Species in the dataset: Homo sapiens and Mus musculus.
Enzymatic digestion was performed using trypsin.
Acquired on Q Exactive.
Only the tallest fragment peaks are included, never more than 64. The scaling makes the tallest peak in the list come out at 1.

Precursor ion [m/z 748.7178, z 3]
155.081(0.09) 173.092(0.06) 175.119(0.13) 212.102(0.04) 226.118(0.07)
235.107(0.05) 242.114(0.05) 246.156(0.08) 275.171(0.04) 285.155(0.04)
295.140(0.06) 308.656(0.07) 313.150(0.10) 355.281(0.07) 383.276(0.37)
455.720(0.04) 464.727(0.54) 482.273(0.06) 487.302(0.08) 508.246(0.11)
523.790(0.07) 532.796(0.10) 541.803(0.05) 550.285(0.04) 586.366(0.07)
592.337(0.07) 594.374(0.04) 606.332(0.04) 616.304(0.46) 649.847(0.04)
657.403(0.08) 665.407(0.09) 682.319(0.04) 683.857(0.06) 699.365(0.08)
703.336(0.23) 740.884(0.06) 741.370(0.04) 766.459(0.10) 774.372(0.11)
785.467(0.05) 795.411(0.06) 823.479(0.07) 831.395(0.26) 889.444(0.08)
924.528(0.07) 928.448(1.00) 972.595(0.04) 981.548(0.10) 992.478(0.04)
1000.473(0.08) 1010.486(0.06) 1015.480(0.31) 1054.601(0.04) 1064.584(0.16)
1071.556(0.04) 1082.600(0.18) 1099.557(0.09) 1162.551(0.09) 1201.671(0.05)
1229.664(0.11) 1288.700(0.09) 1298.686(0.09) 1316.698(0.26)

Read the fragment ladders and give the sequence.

The precursor ion at m/z 748.7178 carries charge 3+, so its neutral mass is 2243.132 Da.

The y series is read from the C-terminus and starts from water plus a proton (19.018):
y1 175.119: +156.101 = R
y2 246.156: +71.037 = A
y 616.304: +370.148 = an unassigned stretch
y 703.336: +87.032 = S
y 774.372: +71.036 = A
y 831.395: +57.023 = G
y 928.448: +97.053 = P
y 1015.480: +87.032 = S
y 1162.551: +147.071 = F
Last y ion to MH+: 1081.59 = an unassigned stretch

b ladder, read from the N-terminal end, beginning with a proton (1.007):
b 383.276: +382.269 = an unassigned stretch
b 594.374: +211.098 = a gap that could be N + P
b 665.407: +71.033 = A
b 766.459: +101.052 = T
b 823.479: +57.020 = G
b 924.528: +101.049 = T
b 981.548: +57.020 = G
b 1082.600: +101.052 = T
b 1229.664: +147.064 = F
b 1316.698: +87.034 = S

The steps fix {382.269}{211.098}ATGTGTFSPGAS{370.148}AR, where a mass stands for residues that they leave open.

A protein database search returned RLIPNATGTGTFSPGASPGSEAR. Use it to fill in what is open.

- RLI: calculated 382.269, observed 382.269
- PN: calculated 211.096, observed 211.098
- PGSE: calculated 370.149, observed 370.148
Its calculated mass is 2243.129 Da, and the precursor gives 2243.132.

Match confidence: secure, 99%
Marked peaks: y10 928.448, y10(2+) 464.727, y6 616.304, b3 383.276, y11 1015.480, y9 831.395, b13 1316.698, y7 703.336, b11 1082.600, b11-H2O 1064.584, y1 175.119, b12 1229.664, y8 774.372, y11(2+) 508.246, SPGA internal 313.150, b7 766.459, b10 981.548, b11-H2O(2+) 532.796, b6 665.407, PG internal 155.081, y12 1162.551, a13 1288.700, b13-H2O 1298.686, y2 246.156, b8 823.479, y6(2+) 308.656, b9 924.528, PGA internal 226.118, a3 355.281, b10-H2O(2+) 482.273, AT internal 173.092, b11(2+) 541.803, SPG internal 242.114, a12 1201.671, FS internal 235.107, y10-H2O(2+) 455.720, PN internal 212.102, b5 594.374, b13-H2O(2+) 649.847, b12-H2O(2+) 606.332, a11 1054.601